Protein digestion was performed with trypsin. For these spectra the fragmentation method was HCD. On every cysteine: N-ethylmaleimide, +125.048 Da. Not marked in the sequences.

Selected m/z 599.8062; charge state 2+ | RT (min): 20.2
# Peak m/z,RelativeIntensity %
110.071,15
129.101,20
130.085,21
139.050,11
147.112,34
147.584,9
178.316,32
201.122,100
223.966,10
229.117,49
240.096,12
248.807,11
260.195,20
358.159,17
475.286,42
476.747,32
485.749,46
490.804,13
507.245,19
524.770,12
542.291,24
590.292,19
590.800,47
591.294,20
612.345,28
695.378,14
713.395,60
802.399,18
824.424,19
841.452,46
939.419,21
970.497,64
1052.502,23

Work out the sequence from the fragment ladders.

From precursor m/z 599.8062 and charge 2+, the neutral mass comes to 1197.598 Da.

y series, read from the C-terminus, starting from water plus a proton (19.018):
y1 147.112: +128.094 = K
y2 260.195: +113.083 = L/I
y4 475.286: +215.091 = possibly N + T, or Q + S (order not shown)
y5 612.345: +137.059 = H
y6 713.395: +101.050 = T
y7 841.452: +128.057 = Q
y8 970.497: +129.045 = E
The last y ion falls 228.11 short of MH+, which corresponds to possibly D + L/I, or E + V, or M + P (order not shown)

b fragments, read from the N-terminus, starting with one proton (1.007):
b2 229.117: +228.110 = possibly D + L/I, or E + V, or M + P (order not shown)
b3 358.159: +129.042 = E
b? 939.419: +581.260 = residues not identified by this step
b? 1052.502: +113.083 = L/I
Subtracting water and the last b ion from MH+: 128.09 = K

Result: <gap 228.110>EQTH<gap 215.091>LK, incomplete where a mass is shown. L is written for L/I.

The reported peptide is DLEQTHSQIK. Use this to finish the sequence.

- DL: calculated 228.111, observed 228.110
- SQ: calculated 215.091, observed 215.091
Total: 1197.599 Da calculated, 1197.598 Da from the precursor.

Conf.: firm, 99%
Fragment annotation: 110.071 is imm(H); 129.101 is y1-H2O; 130.085 is y1-NH3; 147.112 is y1; 201.122 is a2; 229.117 is b2; 260.195 is y2; 358.159 is b3; 475.286 is y4; 476.747 is y8-H2O++; 485.749 is y8++; 542.291 is y9++; 590.800 is prec-H2O++; 591.294 is prec-NH3++; 612.345 is y5; 695.378 is y6-H2O; 713.395 is y6; 824.424 is y7-NH3; 841.452 is y7; 939.419 is b8; 970.497 is y8; 1052.502 is b9